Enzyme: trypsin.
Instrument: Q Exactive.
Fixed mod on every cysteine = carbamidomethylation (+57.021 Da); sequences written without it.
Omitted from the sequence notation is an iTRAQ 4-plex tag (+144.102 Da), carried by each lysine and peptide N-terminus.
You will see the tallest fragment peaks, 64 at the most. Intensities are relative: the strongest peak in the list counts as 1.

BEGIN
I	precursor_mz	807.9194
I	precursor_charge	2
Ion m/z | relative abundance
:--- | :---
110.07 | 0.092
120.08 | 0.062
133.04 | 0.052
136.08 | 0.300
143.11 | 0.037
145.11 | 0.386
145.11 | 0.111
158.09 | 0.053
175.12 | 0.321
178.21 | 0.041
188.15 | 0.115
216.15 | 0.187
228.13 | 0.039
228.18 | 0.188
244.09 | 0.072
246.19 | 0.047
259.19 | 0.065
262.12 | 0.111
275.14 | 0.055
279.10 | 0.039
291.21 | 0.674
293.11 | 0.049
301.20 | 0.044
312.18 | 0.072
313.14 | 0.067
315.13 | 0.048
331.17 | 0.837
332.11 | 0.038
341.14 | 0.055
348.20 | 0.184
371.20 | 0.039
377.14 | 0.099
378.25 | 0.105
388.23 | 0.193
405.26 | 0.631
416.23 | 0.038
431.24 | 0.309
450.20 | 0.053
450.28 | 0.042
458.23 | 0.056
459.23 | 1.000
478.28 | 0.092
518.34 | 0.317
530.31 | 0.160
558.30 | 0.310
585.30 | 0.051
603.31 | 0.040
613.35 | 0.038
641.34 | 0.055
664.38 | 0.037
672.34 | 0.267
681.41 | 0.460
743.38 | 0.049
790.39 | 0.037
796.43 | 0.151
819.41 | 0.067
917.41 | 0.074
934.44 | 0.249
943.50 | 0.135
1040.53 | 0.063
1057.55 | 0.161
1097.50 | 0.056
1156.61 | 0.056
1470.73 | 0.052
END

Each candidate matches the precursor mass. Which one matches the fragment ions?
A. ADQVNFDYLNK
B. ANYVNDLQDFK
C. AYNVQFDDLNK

ADQVNFDYLNK, option A. Matches among the b and y ions: 16 for A, 2 for B and 5 for C.

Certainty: near certain, 99%
Marked peaks: b3 at 459.23, b2 at 331.17, y1 at 291.21, y2 at 405.26, y4 at 681.41, tag ion at 145.11, y3 at 518.34, b4 at 558.30, a3 at 431.24, imm Y at 136.08, b5 at 672.34, b7 at 934.44, y2-NH3 at 388.23, b1 at 216.15, y7 at 1057.55, a4 at 530.31, y5 at 796.43, y6 at 943.50, a1 at 188.15, int(NF) at 262.12, int(NFD) at 377.14, b7-NH3 at 917.41, int(DQ) at 244.09, b6 at 819.41, y7-NH3 at 1040.53, imm F at 120.08, y8 at 1156.61, b8 at 1097.50, int(QV) at 228.13, int(DY) at 279.10, y4-NH3 at 664.38